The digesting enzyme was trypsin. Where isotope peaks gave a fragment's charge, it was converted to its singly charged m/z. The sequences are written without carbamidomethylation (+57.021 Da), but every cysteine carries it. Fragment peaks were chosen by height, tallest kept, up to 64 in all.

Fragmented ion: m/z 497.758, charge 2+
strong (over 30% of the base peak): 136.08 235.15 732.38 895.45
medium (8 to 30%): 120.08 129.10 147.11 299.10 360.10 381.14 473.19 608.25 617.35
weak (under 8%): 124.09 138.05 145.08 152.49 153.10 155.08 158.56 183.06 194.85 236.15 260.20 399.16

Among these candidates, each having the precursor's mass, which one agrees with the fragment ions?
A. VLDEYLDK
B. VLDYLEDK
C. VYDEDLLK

Best fit: C
The b and y ion matches total 2 for A, 2 for B and 5 for C.

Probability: 99%
Ions assigned:
147.11  y1
260.20  y2
617.35  y5
732.38  y6
895.45  y7
129.10  y1-H2O
235.15  a2
360.10  DED internal
473.19  DEDL internal
136.08  immonium Y